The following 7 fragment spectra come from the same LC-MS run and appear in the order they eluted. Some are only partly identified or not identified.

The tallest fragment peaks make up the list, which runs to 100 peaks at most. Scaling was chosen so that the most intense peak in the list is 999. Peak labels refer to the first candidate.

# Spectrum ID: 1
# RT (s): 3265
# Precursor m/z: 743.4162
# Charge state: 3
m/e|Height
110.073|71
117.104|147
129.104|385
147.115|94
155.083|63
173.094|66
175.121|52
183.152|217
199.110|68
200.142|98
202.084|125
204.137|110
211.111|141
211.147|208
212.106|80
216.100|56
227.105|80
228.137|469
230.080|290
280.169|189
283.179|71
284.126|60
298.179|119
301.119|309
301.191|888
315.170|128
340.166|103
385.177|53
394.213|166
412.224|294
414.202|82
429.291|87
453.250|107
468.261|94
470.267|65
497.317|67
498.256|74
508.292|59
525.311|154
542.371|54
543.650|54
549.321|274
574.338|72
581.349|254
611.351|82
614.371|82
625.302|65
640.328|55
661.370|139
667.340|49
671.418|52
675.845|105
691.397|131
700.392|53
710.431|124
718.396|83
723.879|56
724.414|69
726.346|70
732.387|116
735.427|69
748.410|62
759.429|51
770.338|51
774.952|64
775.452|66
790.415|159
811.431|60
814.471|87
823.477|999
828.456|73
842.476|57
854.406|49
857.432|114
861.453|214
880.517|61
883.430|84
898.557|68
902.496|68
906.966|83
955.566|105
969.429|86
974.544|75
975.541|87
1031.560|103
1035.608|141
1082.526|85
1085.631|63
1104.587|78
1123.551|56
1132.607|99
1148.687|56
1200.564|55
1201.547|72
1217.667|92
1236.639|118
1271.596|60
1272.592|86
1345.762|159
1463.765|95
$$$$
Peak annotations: 861.453 (y8), 790.415 (y7), 661.370 (y6), 1031.560 (y10), 1132.607 (y11), 975.541 (y9 isotope), 974.544 (y9), 828.456 (b7), 574.338 (y5), 811.431 (b7-NH3), 216.100 (b2), 700.392 (y14++), 175.121 (y1)
Suggested sequence: QSEKLEIPGITGLAESSQLAR at M+1
Posterior probability: 90%
Protein: Dihydroorotase (pyrC, A0ABS7V4Q1); Taxon: Leuconostoc gelidum

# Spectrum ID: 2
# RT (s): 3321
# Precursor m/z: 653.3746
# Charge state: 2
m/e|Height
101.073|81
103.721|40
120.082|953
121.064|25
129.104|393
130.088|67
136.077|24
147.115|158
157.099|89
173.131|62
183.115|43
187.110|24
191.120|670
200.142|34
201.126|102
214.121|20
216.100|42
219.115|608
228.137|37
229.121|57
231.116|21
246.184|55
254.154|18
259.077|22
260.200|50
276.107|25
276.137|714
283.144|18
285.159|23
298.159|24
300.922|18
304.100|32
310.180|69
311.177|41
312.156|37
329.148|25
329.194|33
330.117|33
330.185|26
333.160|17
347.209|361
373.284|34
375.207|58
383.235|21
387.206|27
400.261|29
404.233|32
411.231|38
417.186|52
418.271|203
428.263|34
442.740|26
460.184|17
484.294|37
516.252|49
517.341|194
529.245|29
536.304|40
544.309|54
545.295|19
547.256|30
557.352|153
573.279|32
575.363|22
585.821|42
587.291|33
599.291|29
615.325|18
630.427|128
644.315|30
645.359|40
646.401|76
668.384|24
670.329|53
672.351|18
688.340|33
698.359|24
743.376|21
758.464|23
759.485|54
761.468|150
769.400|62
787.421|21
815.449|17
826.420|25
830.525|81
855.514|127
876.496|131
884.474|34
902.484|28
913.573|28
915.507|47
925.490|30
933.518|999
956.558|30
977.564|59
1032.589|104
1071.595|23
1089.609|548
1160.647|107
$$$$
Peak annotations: 129.104 (y1-H2O), 147.115 (y1), 557.352 (y4-H2O), 201.126 (b2), 101.073 (Q immonium), 830.525 (y7), 646.401 (y5), 130.088 (y1-NH3), 173.131 (a2), 977.564 (y8), 759.485 (y6), 260.200 (y2), 183.115 (b2-H2O), 311.177 (b3-H2O), 312.156 (b3-NH3), 373.284 (y3), 547.256 (b5), 529.245 (b5-H2O), 575.363 (y4)
Suggested sequence: LSQM[Oxidation]ALAW[Oxidation]LLK
Posterior probability: 40%

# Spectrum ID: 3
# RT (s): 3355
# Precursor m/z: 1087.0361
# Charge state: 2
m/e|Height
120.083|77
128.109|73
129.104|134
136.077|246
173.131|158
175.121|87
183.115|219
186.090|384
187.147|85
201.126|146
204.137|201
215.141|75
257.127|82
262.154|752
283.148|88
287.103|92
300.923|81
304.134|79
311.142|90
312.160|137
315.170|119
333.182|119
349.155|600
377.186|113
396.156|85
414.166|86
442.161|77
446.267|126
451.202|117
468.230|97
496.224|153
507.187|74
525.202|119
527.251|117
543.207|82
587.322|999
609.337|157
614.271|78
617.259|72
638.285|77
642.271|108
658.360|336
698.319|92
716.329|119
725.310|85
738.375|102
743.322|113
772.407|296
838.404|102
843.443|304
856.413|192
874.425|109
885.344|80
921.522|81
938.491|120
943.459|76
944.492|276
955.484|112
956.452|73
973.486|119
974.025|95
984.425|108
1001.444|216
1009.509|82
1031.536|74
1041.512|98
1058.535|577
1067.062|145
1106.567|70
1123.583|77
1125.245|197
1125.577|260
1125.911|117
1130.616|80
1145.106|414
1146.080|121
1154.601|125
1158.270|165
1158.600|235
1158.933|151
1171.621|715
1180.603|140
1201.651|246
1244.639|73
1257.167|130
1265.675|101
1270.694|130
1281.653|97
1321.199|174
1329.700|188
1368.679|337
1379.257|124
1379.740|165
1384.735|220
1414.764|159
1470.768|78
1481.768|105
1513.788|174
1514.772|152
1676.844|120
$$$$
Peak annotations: 587.322 (y5), 262.154 (y2), 1171.621 (y11), 349.155 (b3), 1058.535 (y10), 186.090 (b2), 658.360 (y6), 843.443 (y8), 772.407 (y7), 944.492 (y9), 136.077 (Y immonium), 1384.735 (y13), 1001.444 (b8), 1513.788 (y14), 496.224 (b4), 1270.694 (y12), 1154.601 (y11-NH3), 1676.844 (y15), 377.186 (y3), 984.425 (b8-NH3), 1041.512 (y10-NH3), 468.230 (a4), 311.142 (int(YF)), 283.148 (int(YF-CO)), 175.121 (y1), 257.127 (int(ANA)), 885.344 (b7-NH3), 120.083 (F immonium)
Suggested sequence: ANYFYENVLNTANAPLDSR at M+1
Posterior probability: 99%
Protein: Aminopeptidase (KII88_09080, A0AB35G1J1); Taxon: Leuconostoc gelidum

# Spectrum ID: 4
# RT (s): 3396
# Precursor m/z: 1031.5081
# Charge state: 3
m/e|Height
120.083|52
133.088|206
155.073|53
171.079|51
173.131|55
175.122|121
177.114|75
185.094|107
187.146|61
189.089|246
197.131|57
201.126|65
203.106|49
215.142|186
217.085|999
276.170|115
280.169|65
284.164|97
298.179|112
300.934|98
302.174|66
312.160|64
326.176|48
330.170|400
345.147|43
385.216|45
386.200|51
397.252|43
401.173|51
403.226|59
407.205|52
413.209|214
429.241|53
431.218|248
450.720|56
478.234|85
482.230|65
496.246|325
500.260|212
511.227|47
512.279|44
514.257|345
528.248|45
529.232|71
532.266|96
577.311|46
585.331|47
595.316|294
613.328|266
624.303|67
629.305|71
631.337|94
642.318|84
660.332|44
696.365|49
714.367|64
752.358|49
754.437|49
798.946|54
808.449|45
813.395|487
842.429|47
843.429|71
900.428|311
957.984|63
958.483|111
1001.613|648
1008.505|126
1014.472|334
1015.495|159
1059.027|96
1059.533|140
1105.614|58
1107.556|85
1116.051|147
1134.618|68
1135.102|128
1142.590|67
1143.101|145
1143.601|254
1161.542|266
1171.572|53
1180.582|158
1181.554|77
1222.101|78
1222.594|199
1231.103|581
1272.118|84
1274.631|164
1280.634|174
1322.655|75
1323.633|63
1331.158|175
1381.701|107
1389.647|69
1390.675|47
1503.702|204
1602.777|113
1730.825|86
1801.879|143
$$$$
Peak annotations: 217.085 (b2), 1231.103 (y22++), 813.395 (y7), 330.170 (b3), 514.257 (b5-H2O), 1014.472 (y9), 900.428 (y8), 1161.542 (y10), 613.328 (b6-H2O), 431.218 (b4), 189.089 (a2), 413.209 (b4-H2O), 500.260 (y4), 1503.702 (y13), 1222.594 (y22-NH3++), 215.142 (int(LT)), 1331.158 (y24++), 1280.634 (y23++), 1274.631 (y11), 1180.582 (y21++), 1116.051 (y20++), 1801.879 (y16), 1059.533 (y19++ isotope), 1008.505 (y18++), 175.122 (y1), 276.170 (y2), 1602.777 (y14), 958.483 (y17++ isotope), 1381.701 (y25++), 185.094 (int(SP)), 1059.027 (y19++), 532.266 (b5), 631.337 (b6), 1730.825 (y15), 1272.118 (y23-NH3++), 1222.101 (y22-H2O++), 1322.655 (y24-NH3++), 843.429 (b8-H2O), 629.305 (y5), 1389.647 (y12), 302.174 (a3), 201.126 (int(TV)), 714.367 (b7-H2O), 312.160 (b3-H2O), 957.984 (y17++), 187.146 (int(LT-CO)), 403.226 (a4), 197.131 (int(LT-H2O)), 450.720 (y8++), 173.131 (int(TV-CO)), 1171.572 (y21-H2O++), 120.083 (F immonium), 407.205 (y7++), 401.173 (int(SPSE)), 203.106 (int(TT)), 752.358 (y13++), 345.147 (int(TEN))
Suggested sequence: SELTTVTENTTIAQVNDLFNSPSESHTR at M+1
Posterior probability: 99%
Protein: CBS domain-containing protein (KII88_09095, A0AB35G1G5); Taxon: Leuconostoc gelidum

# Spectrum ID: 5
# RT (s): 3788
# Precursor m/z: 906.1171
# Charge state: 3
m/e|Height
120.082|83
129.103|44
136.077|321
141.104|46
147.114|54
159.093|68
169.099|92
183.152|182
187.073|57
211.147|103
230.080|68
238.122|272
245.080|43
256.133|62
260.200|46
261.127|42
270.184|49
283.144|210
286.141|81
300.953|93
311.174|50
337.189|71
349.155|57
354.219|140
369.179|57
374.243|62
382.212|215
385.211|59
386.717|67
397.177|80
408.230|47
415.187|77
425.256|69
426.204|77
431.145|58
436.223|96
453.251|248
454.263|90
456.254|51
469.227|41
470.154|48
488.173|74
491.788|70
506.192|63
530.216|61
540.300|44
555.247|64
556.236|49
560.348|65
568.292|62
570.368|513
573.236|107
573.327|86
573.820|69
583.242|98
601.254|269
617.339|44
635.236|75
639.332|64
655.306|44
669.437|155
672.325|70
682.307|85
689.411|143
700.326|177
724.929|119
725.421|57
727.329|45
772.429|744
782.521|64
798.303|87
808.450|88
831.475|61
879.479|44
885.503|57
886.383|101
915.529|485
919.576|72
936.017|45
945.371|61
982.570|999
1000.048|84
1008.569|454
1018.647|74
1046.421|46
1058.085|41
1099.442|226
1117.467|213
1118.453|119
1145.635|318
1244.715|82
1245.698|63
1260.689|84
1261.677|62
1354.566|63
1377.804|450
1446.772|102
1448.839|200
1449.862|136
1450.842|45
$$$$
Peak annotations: 982.570 (y9), 772.429 (y7), 136.077 (Y immonium), 1145.635 (y10), 238.122 (int(PAS-H2O)), 1099.442 (b10-H2O), 1117.467 (b10), 798.303 (b7), 573.327 (y10++), 120.082 (F immonium), 1244.715 (y11), 426.204 (int(PDNV)), 635.236 (b6), 491.788 (y9++), 230.080 (b3), 386.717 (y7++), 560.348 (y5), 1354.566 (b13-H2O), 506.192 (b5), 256.133 (int(PAS)), 945.371 (b8), 147.114 (y1), 1046.421 (b9), 260.200 (y2), 129.103 (y1-H2O), 617.339 (int(PASVVY))
Suggested sequence: DGGFEEYFTAPASVVYPIPDNVSLK at M+1
Posterior probability: 90%
Protein: Zinc-dependent alcohol dehydrogenase family protein (KII88_01880, A0AB35FY11); Taxon: Leuconostoc gelidum

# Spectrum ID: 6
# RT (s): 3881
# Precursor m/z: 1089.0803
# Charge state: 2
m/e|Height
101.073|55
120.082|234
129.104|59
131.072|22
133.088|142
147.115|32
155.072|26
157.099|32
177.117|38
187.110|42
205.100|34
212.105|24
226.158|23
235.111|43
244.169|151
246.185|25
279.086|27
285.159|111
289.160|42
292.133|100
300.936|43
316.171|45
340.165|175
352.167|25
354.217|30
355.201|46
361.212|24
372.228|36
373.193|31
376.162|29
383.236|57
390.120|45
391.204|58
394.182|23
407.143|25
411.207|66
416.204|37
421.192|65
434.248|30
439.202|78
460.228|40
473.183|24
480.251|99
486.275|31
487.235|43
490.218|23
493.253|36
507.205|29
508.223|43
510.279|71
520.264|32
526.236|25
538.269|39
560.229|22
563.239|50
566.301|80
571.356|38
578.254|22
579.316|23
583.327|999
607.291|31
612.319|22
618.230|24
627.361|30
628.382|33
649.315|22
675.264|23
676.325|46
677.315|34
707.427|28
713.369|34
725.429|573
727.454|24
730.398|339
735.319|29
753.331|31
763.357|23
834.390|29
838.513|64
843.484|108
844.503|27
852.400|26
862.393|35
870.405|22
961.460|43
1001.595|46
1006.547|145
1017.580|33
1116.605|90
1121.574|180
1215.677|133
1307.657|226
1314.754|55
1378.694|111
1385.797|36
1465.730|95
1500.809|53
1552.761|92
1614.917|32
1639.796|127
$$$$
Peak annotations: 725.429 (y7), 1215.677 (y11), 285.159 (b3), 480.251 (int(PGPLD)), 1116.605 (y10), 838.513 (y8), 129.104 (a2), 1314.754 (y12), 101.073 (Q immonium), 1500.809 (y14), 563.239 (b5), 676.325 (b6), 961.460 (b9), 571.356 (y5), 416.204 (b4), 1385.797 (y13), 862.393 (b8), 628.382 (y6), 147.115 (y1), 157.099 (b2), 834.390 (a8), 246.185 (y2), 361.212 (y3)
Suggested sequence: GVQMM[Oxidation]LDAVVDYLPGPLDVK at M+1
Posterior probability: 85%

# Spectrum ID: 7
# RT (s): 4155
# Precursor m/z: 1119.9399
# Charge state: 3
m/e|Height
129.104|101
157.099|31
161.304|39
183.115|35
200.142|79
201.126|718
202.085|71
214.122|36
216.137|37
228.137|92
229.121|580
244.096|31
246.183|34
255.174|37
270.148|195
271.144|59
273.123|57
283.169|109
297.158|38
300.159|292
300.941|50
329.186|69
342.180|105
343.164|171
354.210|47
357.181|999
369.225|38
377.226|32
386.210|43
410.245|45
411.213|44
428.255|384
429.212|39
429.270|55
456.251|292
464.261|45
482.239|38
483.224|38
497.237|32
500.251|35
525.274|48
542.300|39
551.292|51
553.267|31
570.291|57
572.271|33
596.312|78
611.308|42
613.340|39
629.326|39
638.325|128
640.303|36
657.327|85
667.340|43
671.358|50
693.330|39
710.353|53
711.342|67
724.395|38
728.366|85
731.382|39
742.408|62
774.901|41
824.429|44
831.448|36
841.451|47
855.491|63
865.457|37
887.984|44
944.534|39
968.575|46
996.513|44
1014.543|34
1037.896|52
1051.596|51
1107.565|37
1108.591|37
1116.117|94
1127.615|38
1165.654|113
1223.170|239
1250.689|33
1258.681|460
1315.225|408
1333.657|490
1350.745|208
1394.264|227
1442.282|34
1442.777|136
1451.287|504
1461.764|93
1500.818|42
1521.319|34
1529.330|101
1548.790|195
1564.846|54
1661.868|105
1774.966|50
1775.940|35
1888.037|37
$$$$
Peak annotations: 357.181 (b4), 201.126 (a2), 229.121 (b2), 1451.287 (y27++), 1333.657 (y12), 1258.681 (y23++), 1315.225 (y24++), 428.255 (a5), 300.159 (b3), 456.251 (b5), 1223.170 (y22++), 1394.264 (y26++), 1350.745 (y25++), 1548.790 (y14), 1442.777 (y27-NH3++), 638.325 (y6), 1165.654 (y21++), 1661.868 (y15), 342.180 (int(AGVN)), 129.104 (y1-H2O), 1529.330 (y29++), 1116.117 (y20++), 1461.764 (y13), 228.137 (int(NI)), 657.327 (b7), 728.366 (b8), 200.142 (int(NI-CO)), 202.085 (int(NS)), 329.186 (a4), 711.342 (b8-NH3), 271.144 (int(GVN)), 273.123 (int(NSA)), 570.291 (b6), 1564.846 (y30++), 710.353 (b8-H2O), 551.292 (y5), 1051.596 (y19++), 1774.966 (y16), 841.451 (b9), 464.261 (y4), 824.429 (b9-NH3), 887.984 (y16++), 386.210 (int(NSAL)), 667.340 (y12++), 1500.818 (y28++), 774.901 (y14++), 542.300 (a6), 944.534 (y17++), 731.382 (y13++), 1107.565 (y10), 216.137 (int(SK)), 1888.037 (y17), 865.457 (y8), 214.122 (int(VN)), 831.448 (y15++), 640.303 (b7-NH3), 246.183 (y2), 1442.282 (y27-H2O++), 377.226 (y3), 244.096 (int(EN)), 553.267 (b6-NH3), 157.099 (int(GV))
Suggested sequence: DIAGVNSALADVETILLLSKPENQNISSSMVK at M+1
Posterior probability: 99%

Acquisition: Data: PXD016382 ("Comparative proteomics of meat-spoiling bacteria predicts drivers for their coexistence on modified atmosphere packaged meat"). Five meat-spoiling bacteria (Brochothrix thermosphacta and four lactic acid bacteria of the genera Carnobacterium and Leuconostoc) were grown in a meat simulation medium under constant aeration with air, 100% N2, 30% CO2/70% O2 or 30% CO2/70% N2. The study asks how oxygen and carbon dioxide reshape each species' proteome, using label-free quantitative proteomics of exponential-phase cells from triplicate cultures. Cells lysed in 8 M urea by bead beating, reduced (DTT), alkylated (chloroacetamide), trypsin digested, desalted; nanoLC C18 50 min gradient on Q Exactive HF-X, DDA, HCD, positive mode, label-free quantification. The proteins underwent trypsin digestion. Setup: Q Exactive HF-X, HCD.